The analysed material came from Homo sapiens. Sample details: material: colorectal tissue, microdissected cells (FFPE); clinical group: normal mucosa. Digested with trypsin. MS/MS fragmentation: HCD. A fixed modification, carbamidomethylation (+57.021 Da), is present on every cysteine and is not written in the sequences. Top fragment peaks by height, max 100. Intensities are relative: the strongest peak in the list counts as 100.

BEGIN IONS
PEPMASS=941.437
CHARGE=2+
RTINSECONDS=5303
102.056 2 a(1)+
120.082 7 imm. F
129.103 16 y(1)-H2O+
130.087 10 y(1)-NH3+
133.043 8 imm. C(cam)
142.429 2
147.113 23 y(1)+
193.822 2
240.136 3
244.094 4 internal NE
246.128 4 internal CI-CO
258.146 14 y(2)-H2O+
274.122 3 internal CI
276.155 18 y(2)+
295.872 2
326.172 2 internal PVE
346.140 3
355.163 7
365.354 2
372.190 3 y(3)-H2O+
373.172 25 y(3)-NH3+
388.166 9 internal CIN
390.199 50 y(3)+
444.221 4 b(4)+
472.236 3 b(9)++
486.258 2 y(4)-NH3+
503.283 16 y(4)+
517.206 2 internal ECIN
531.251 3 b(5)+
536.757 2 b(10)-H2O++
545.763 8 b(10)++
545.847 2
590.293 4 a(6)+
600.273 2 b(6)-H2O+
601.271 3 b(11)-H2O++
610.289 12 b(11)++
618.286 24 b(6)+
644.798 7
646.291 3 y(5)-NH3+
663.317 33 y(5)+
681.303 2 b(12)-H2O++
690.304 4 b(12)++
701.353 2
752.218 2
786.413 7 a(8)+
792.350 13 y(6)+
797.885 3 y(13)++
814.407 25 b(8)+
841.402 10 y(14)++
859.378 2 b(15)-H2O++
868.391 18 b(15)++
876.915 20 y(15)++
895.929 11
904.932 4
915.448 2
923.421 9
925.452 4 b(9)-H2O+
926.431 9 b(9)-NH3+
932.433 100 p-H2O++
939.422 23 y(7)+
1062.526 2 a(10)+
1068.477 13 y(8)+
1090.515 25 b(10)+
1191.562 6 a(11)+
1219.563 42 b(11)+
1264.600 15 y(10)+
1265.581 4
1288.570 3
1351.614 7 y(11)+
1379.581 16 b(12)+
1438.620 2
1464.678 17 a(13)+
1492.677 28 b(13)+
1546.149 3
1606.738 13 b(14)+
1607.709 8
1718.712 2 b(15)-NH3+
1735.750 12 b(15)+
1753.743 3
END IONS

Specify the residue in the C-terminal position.
That is lysine (K).

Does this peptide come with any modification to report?
Negative.

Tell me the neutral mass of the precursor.
In daltons, 1880.859, from (m/z − 1.00728) × 2.

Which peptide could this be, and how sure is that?
EASRSSPVEFECINEK (0.99)

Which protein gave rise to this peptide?
Copine-3 (CPNE3, O75131), residues 238 to 253.

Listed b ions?
b4, b5, b6, b8, b9, b10, b11, b12, b13, b14 and b15.

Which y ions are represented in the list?
y1, y2, y3, y4, y5, y6, y7, y8, y10, y11, y13, y14 and y15.

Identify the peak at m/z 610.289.
What appears at m/z 610.289 is b(11)++, namely the first 11 residues (EASRSSPVEFE), charge 2+.